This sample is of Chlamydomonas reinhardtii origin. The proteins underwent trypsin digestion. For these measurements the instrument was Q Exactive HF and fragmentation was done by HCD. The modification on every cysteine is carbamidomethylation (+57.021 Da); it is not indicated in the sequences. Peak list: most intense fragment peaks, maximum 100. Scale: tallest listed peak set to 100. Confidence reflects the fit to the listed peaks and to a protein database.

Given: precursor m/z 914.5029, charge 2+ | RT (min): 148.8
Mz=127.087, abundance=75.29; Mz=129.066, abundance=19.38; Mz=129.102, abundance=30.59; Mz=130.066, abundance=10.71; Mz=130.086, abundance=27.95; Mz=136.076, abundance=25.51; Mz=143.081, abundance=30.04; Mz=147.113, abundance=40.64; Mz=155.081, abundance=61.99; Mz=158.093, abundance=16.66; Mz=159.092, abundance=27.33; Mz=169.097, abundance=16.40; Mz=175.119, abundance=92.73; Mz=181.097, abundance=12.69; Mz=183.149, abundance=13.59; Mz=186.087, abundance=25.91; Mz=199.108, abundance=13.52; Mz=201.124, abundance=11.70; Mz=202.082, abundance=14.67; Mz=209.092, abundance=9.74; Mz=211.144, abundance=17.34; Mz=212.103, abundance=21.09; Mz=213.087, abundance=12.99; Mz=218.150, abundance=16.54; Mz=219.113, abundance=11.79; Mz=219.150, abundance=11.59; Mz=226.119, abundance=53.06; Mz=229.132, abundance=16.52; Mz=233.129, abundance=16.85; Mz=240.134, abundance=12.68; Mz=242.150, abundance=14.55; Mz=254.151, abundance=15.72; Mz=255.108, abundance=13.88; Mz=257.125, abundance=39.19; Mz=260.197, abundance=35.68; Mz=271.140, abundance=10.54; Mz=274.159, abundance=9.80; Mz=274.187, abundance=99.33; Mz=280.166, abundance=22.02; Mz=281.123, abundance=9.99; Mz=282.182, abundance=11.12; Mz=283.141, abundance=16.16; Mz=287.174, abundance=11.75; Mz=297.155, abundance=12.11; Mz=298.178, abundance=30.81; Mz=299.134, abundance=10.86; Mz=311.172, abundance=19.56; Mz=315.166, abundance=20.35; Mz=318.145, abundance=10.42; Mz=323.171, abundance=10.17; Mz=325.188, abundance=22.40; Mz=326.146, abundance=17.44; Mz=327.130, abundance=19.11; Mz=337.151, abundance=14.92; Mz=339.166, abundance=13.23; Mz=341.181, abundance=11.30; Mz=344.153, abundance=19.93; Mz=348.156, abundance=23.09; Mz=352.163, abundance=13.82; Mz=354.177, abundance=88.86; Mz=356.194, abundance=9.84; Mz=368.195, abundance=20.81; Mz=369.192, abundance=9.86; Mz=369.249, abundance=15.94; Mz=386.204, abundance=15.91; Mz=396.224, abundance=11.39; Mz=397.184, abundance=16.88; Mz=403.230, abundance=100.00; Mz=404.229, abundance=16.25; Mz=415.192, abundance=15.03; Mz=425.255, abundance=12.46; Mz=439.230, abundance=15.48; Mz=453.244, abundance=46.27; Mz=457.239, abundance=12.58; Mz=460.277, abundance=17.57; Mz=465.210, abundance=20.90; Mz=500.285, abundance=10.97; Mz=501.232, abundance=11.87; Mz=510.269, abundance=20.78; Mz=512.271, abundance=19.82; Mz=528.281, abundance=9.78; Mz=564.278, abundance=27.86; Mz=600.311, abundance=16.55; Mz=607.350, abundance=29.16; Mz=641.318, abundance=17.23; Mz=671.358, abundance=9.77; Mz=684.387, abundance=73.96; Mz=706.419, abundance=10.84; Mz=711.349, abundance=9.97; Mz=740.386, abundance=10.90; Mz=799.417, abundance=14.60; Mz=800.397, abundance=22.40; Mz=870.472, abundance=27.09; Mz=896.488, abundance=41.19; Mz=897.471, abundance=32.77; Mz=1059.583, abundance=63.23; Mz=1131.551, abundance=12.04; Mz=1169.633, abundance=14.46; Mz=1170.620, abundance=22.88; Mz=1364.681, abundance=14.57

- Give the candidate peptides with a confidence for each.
  AAAGGSLIQPQQVFAEIK [almost certain]

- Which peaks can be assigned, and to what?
  y1 147.113 | y2 260.197 | y4 460.277 | y5 607.350 | y6 706.419 | y9 1059.583 | b2 143.081 | b4 271.140 | b6 415.192 | b7 528.281 | y1-H2O 129.102 | y1-NH3 130.086 | y10-H2O 1169.633 | y10-NH3 1170.620 | y17-NH3²⁺ 870.472 | b6-H2O 397.184 | b7-H2O 510.269 | a7 500.285

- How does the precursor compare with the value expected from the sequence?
  Calculation gives m/z 914.5018, hence an error of +1.2 ppm.